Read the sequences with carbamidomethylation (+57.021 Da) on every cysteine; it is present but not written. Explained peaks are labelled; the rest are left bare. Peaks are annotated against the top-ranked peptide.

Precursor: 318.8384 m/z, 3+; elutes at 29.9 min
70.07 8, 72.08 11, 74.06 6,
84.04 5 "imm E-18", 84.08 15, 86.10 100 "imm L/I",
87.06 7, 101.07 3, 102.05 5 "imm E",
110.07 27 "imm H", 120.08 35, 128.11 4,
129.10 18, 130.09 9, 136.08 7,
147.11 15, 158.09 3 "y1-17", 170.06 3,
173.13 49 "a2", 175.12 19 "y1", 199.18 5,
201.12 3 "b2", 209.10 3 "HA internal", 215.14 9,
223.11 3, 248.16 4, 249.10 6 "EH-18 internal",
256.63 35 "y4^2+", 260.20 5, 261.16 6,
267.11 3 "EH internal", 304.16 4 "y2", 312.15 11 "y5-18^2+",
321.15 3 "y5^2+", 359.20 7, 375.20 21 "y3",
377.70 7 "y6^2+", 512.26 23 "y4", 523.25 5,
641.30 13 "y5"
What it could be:
  SLLEHAER | very strong, 99%
Chemical formula: C40H67N13O14; Calculated mass: 953.4930 Da; Matched intensity: 65%; Protein match: Paramyosin (MEDL_24660, A0A8S3RM96); Protein positions: 617-624; Residues the ladder does not order: S1-L2

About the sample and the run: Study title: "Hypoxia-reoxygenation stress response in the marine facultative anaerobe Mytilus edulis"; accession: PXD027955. Species sampled: Mytilus edulis. Sample conditions: material: digestive gland mitochondria; extract: phosphoprotein enrichment; treatment: hypoxia-reoxygenation (10 min anoxia, 15 min reoxygenation). The peptides come from proteins digested with trypsin. The data come from Q Exactive.